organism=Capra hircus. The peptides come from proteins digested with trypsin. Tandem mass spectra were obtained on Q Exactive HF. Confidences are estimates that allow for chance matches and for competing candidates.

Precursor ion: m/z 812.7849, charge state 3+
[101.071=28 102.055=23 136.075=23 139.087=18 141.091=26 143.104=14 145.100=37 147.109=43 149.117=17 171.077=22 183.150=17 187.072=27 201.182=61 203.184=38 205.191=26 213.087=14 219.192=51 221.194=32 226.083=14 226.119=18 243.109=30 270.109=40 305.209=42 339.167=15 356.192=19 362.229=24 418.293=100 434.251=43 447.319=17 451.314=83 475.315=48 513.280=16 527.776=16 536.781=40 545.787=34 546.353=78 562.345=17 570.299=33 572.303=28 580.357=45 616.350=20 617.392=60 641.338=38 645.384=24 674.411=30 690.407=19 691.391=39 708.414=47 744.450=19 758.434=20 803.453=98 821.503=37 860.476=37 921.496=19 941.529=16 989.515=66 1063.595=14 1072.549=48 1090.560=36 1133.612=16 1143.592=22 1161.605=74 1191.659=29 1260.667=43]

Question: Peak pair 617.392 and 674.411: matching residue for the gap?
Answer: The spacing comes out at 57.019. That corresponds to glycine (G), residue mass 57.021.

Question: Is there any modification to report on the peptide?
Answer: Yes. Mods: an iTRAQ 8-plex tag on the N-terminus and an iTRAQ 8-plex tag on K17.

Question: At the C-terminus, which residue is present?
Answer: K = lysine.

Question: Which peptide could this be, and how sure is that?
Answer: (itraq8)-IQAGEGETAVLNQLQEK(itraq8) (confidence 99%)

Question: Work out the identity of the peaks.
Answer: Imm-Q 101.071, Imm-E 102.055, GE internal 187.072, NQ internal 243.109, intact tag 305.209, LNQ internal 356.192, b1 418.293, y1 451.314, b2 546.353, y2-H2O 562.345, y2 580.357, b3 617.392, b4 674.411, y3-H2O 690.407, y3-NH3 691.391, y3 708.414, b5 803.453, y4 821.503, b6 860.476, b7 989.515, y6 1063.595, b8-H2O 1072.549, b8 1090.560, a9 1133.612, b9-H2O 1143.592, b9 1161.605, b10 1260.667